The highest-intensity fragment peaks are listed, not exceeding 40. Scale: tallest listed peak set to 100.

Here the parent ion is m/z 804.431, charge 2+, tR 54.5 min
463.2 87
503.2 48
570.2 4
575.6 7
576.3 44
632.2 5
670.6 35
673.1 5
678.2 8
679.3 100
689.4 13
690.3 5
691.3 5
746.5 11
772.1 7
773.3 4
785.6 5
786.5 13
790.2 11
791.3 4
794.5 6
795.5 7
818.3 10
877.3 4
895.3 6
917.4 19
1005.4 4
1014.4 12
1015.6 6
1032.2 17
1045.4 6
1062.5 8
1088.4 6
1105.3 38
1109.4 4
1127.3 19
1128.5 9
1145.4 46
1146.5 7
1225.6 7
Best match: YSPNTQVEILPQGR[Label:13C(6)]
Match confidence: high
Monoisotopic mass: 1606.8410 Da
Backbone bonds with an ion: 7 of 13
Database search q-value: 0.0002
Organism: Mus musculus
Measured neutral mass: 1606.847 Da
Order taken from the database: Y1-S2, P3-T5, P11-R14
Marked peaks: y4 463.2, y5 576.3, b6-H2O 673.1, y12²⁺ 679.3, y6 689.4, y6 M+1 690.3, b7-H2O 772.1, b7 790.2, b7 M+1 791.3, precursor-H2O²⁺ 795.5, y7 818.3, y8 917.4, b9-H2O 1014.4, b9-H2O M+1 1015.6, b9 1032.2, y9 1045.4, b10-H2O 1127.3, b10 1145.4, b11-NH3 1225.6

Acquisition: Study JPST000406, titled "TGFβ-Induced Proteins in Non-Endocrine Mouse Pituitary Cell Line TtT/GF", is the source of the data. Species of origin: Mus musculus. Sample conditions: strain: TtT/GF; material: cultured cells; silac mix: vehicle (light) and SB431542 TGFβ receptor I inhibitor (heavy); fraction: fraction 10. The protease here was trypsin. Instrument | LTQ Orbitrap. Low-resolution MS/MS; allow 0.5 m/z on fragment masses.